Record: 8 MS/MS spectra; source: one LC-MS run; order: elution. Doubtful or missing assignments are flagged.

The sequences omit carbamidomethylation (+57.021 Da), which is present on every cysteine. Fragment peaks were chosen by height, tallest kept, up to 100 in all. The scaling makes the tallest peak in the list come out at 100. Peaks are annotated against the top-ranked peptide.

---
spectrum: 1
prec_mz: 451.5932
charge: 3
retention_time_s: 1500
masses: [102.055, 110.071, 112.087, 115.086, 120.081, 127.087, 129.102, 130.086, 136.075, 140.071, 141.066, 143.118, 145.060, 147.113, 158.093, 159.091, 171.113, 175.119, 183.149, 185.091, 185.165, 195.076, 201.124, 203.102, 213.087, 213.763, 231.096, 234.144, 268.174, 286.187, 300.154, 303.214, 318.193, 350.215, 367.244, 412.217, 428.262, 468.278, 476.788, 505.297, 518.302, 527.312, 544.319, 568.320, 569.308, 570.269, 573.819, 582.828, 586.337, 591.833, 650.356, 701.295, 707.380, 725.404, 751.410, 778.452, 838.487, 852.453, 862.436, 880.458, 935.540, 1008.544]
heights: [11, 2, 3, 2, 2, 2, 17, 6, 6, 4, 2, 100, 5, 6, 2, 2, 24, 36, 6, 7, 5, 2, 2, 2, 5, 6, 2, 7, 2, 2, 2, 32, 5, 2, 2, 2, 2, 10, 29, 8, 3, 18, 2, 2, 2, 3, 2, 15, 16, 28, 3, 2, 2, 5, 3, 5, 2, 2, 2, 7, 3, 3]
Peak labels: 175.119 is y1 +R, 303.214 is y2 +K, 428.262 is y7²⁺, 476.788 is y8²⁺ +P, 527.312 is y9²⁺ +T, 591.833 is y10²⁺ +E, 171.113 is b2 +GL, 300.154 is b3 +E, 158.093 is y1-NH3, 286.187 is y2-NH3, 568.320 is y5-H2O, 569.308 is y5-NH3, 725.404 is y6-NH3, 838.487 is y7-NH3, 935.540 is y8-NH3, 468.278 is y8-NH3²⁺, 518.302 is y9-H2O²⁺, 582.828 is y10-H2O²⁺, 143.118 is a2, 203.102 is internal ET-CO, 213.087 is internal ET-H2O, 231.096 is internal ET, 367.244 is internal PIR, 412.217 is internal PGEK, 102.055 is imm E, 112.087 is imm R-NH3
Candidate: GLETPIRPGEKR (99%)

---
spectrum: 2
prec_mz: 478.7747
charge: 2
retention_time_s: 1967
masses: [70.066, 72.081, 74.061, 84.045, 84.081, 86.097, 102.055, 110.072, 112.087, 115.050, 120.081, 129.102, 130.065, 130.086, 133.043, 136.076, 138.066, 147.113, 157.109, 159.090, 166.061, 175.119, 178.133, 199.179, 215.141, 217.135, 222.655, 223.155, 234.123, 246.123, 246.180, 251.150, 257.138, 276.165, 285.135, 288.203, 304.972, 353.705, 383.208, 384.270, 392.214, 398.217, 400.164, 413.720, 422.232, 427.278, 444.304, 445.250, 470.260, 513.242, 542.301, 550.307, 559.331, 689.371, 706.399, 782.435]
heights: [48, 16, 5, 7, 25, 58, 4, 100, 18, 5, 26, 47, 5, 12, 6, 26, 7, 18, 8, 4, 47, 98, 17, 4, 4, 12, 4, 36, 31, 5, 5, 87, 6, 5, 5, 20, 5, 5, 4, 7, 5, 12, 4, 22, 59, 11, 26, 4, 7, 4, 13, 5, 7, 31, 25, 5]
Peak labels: 175.119 is y1 +R, 444.304 is y3 +IR, 559.331 is y4 +D, 706.399 is y5 +F, 353.705 is y5²⁺, 422.232 is y6²⁺ +H, 251.150 is b2 +LH, 398.217 is b3 +F, 513.242 is b4 +D, 782.435 is b6 +IR, 157.109 is y1-H2O, 427.278 is y3-NH3, 542.301 is y4-NH3, 689.371 is y5-NH3, 413.720 is y6-NH3²⁺, 383.208 is b6-NH3²⁺, 223.155 is a2, 470.260 is parent-NH3²⁺, 257.138 is internal HF-CO, 285.135 is internal HF, 400.164 is internal HFD, 86.097 is imm L/I, 110.072 is imm H, 112.087 is imm R-NH3, 120.081 is imm F
Candidate: LHFDIRR (70%)

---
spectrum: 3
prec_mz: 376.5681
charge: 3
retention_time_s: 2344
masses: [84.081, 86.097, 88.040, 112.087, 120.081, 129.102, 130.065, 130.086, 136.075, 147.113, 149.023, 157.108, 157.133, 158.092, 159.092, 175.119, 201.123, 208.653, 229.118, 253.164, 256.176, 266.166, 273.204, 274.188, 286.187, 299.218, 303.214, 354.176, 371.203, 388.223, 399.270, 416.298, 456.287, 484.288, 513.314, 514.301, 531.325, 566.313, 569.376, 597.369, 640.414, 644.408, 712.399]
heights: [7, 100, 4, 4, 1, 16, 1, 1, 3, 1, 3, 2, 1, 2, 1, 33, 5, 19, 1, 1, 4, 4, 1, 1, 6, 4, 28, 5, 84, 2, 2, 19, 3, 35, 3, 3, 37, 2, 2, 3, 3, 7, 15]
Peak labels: 147.113 is y1 +K, 303.214 is y2 +R, 531.325 is y4 +ID, 266.166 is y4²⁺, 644.408 is y5 +I, 484.288 is b5, 597.369 is b6 +I, 129.102 is y1-H2O, 130.086 is y1-NH3, 286.187 is y2-NH3, 513.314 is y4-H2O, 514.301 is y4-NH3, 569.376 is a6, 201.123 is internal ID-CO, 229.118 is internal ID, 371.203 is internal KNGA, 84.081 is imm K-NH3, 86.097 is imm L/I, 88.040 is imm D, 112.087 is imm R-NH3
Candidate: LKNGAIIDRK (50%) or LKNGAIDIRK (25%)

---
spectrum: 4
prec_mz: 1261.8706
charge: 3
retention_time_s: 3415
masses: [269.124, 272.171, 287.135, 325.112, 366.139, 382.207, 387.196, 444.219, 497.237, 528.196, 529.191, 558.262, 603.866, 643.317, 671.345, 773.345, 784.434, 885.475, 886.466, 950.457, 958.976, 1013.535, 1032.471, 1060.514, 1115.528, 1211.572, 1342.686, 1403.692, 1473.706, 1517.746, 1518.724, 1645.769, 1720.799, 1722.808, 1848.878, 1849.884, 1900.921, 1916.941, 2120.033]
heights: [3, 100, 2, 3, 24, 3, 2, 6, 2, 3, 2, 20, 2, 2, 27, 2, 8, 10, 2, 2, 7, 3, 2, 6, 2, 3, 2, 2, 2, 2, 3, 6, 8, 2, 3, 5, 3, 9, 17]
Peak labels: nothing assigned
Candidate: no reliable match

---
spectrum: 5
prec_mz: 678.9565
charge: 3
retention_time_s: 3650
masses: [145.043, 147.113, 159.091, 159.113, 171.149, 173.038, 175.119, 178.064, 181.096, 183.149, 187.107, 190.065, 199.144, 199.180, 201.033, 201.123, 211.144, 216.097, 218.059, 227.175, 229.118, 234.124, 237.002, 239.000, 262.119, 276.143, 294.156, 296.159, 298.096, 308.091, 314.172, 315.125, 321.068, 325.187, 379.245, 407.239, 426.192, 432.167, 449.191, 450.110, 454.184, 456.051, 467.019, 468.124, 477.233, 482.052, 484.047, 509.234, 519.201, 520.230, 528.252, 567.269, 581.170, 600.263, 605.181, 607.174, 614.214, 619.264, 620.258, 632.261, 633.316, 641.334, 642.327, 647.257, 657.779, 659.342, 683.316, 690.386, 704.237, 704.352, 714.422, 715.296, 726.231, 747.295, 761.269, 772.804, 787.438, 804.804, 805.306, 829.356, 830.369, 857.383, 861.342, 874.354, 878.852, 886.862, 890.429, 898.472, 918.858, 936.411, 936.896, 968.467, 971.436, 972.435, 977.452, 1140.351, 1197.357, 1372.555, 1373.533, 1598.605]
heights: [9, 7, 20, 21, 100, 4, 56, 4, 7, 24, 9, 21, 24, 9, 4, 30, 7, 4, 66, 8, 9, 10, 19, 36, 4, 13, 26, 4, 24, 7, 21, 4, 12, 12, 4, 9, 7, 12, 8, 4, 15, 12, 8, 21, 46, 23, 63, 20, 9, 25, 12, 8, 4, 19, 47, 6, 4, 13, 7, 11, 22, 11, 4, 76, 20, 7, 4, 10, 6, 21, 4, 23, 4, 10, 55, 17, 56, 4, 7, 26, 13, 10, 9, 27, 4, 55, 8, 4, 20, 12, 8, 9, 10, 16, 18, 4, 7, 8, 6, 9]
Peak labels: nothing assigned
Candidate: no peptide assigned
Part of the spectrum fits: RCDSQPINFQPPTTMIK, charge 3, m/z 678.34; its peaks: 147.113 is y1, 432.167 is b3, 519.201 is b4, 647.257 is b5, 690.386 is y6, 787.438 is y7, 971.436 is b8

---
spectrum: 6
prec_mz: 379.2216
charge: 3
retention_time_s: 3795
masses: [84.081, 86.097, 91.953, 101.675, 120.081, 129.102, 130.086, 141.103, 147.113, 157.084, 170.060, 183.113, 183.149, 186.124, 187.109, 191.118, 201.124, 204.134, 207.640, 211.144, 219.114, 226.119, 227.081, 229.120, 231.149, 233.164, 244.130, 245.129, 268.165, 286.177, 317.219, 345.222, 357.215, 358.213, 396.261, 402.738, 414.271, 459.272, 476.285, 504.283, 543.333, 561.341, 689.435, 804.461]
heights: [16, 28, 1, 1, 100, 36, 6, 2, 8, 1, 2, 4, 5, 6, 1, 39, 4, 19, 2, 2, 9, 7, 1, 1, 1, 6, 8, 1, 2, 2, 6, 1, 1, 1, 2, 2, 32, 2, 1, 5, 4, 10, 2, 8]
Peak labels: 147.113 is y1 +K, 204.134 is y2 +G, 317.219 is y3 +I, 414.271 is y4 +P, 207.640 is y4²⁺, 504.283 is y9²⁺, 244.130 is b2 +KD, 129.102 is y1-H2O, 130.086 is y1-NH3, 186.124 is y2-H2O, 187.109 is y2-NH3, 396.261 is y4-H2O, 226.119 is b2-H2O, 268.165 is internal PIG, 84.081 is imm K-NH3, 86.097 is imm L/I
Candidate: KDEHIVPIGK (95%)

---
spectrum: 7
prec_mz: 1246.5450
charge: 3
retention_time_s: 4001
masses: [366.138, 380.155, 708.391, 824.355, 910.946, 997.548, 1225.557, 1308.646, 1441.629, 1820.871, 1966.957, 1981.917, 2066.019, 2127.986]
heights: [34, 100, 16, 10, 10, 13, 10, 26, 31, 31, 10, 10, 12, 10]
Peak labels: nothing assigned
Candidate: no peptide assigned

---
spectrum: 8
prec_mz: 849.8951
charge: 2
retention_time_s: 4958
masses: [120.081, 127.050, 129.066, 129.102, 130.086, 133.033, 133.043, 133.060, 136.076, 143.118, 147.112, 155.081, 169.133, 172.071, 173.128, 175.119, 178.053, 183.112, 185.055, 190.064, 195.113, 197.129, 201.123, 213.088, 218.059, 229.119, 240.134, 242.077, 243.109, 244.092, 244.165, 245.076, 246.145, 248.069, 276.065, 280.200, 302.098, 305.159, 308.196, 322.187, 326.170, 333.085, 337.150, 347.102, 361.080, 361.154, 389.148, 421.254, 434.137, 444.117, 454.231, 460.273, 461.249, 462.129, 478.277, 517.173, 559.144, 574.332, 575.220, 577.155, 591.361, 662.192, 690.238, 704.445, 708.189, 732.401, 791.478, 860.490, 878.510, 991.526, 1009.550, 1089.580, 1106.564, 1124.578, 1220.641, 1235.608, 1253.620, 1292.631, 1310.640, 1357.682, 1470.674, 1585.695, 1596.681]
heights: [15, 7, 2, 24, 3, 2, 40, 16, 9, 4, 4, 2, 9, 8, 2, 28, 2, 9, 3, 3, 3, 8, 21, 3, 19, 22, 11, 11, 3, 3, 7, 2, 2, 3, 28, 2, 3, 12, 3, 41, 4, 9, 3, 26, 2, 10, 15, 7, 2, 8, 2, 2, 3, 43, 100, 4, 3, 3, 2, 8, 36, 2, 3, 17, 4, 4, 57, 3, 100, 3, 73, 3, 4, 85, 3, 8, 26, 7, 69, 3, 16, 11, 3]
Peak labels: nothing assigned
Candidate: unknown

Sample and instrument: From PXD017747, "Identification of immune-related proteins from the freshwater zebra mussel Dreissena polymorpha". The origin of the sample is Dreissena polymorpha. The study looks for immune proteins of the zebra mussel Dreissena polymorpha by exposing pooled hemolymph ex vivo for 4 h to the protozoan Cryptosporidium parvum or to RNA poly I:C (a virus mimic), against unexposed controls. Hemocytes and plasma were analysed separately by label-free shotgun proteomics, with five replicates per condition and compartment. Hemolymph centrifuged into hemocytes (Tri-reagent extraction) and plasma (acetone precipitation); short SDS-PAGE migration, single band, trypsin digestion; nanoLC C18 90 min gradient, Q Exactive HF data-dependent Top20, spectral counting. Digestion: trypsin. MS used: Q Exactive HF.